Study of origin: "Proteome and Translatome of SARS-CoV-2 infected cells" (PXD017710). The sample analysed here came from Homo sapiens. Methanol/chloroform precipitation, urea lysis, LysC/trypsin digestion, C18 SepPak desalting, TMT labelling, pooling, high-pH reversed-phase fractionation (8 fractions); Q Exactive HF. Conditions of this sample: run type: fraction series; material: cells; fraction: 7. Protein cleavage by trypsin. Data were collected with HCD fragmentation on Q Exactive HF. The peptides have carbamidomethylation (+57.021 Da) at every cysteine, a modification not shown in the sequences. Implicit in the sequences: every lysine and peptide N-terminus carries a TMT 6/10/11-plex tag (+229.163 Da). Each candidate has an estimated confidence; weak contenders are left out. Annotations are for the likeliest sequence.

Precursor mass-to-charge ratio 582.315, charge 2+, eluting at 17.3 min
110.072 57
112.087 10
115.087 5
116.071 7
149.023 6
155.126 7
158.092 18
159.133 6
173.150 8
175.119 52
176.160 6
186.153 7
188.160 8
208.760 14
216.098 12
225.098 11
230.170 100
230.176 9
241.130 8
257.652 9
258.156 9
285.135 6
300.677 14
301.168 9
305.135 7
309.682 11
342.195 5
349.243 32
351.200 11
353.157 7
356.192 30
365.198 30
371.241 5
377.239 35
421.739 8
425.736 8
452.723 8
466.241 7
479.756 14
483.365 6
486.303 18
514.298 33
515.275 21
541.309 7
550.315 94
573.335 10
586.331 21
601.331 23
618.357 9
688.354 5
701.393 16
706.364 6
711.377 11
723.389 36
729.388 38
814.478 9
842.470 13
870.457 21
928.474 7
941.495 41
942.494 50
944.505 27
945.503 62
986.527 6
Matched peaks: y1+ (175.119); b1+ (377.239); b2+ (514.298); b3+ (601.331); b4+ (729.388); b4++ (365.198); b5+ (842.470); b5++ (421.739); y1-NH3+ (158.092); y2-CH4SO+ (258.156); y3-CH4SO+ (371.241); y5-CH4SO+ (586.331); y6-CH4SO+ (723.389); b4-H2O+ (711.377); b4-H2O++ (356.192); a1+ (349.243); a2+ (486.303); a3+ (573.335); a4+ (701.393); a5+ (814.478); precursor-CH4SO++ (550.315); int HSQ (353.157); int HSQL (466.241); H immonium (110.072); R-NH3 immonium (112.087); cleaved tag (230.170)
Suggested sequence: FHSQLM(+15.99)R, very strong
Modified residues: oxidation on M6
Chemical formula: C48[13C]4H83N14[15N]O13S
Theoretical neutral mass: 1162.6120 Da
Intensity explained: 60%
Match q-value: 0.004
Source protein: Signal recognition particle 9 kDa protein (SRP9, P49458)
Position in protein: 65-71
Precursor neutral mass: 1162.615 Da
Residues whose order the peaks leave open: none